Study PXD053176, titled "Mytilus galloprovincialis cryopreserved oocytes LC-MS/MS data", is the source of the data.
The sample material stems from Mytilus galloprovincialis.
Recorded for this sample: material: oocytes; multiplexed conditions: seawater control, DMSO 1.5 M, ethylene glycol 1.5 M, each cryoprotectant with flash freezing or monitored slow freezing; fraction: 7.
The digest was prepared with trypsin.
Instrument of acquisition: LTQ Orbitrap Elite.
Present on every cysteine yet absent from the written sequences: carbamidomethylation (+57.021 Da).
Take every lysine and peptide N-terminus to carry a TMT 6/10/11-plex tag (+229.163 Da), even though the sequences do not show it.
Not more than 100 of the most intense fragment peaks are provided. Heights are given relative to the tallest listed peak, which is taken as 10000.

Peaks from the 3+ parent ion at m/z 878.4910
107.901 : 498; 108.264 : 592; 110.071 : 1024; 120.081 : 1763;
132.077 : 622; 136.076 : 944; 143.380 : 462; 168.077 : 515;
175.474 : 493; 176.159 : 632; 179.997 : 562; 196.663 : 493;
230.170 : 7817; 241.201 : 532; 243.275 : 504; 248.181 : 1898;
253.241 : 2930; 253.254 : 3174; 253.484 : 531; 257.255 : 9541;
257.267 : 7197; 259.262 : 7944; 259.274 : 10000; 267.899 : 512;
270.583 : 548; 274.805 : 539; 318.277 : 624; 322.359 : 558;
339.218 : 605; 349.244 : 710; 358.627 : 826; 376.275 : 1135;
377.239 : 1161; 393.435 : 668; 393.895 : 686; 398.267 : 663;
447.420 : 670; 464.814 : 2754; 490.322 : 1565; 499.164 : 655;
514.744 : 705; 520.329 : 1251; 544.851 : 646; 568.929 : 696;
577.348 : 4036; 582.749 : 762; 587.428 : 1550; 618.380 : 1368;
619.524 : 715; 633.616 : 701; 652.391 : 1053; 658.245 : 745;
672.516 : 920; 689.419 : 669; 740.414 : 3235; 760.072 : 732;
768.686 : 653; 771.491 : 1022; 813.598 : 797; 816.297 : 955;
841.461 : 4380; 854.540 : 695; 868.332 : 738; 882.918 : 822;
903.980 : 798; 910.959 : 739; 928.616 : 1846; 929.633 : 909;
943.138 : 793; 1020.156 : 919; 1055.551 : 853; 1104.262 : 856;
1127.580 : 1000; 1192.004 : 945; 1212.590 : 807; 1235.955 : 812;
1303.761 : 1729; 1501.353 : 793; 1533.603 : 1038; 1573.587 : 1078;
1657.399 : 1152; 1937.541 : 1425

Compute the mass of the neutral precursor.
2632.451 Da, from (m/z − 1.00728) × 3.

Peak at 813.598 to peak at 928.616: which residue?
A residue mass of 115.027, that of aspartate (D), matches the observed gap of 115.018.

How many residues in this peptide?
Its length is 17 residues.

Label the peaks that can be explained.
376.275 y_1 +K | 520.329 y_3 +GS | 577.348 y_4 +G | 740.414 y_5 +Y | 841.461 y_6 +T | 1055.551 y_8 +DV | 587.428 b_1 +K | 813.598 b_3 +LI | 928.616 b_4 +D | 464.814 b_4 2+ | 1303.761 b_7 +FNN | 652.391 b_7 2+ | 672.516 a_2 | 120.081 immonium F | 136.076 immonium Y | 230.170 tag ion

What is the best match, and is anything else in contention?
KLIDFNNQFDVTYGGSK
Posterior probability: 0.99
Also possible: none in contention

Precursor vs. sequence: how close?
Referenced to the computed m/z of 878.4896, the error is +1.6 ppm.

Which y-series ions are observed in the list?
y1, y3, y4, y5, y6 and y8.

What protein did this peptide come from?
Vitellinogen open beta-sheet domain-containing protein (MGAL_10B011716, A0A8B6HL13), residues 2371 to 2387 (not unique: other genes encoding it, 1).

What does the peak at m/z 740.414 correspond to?
The signal at m/z 740.414 corresponds to y_5, namely the last 5 residues (YGGSK), charge 1+.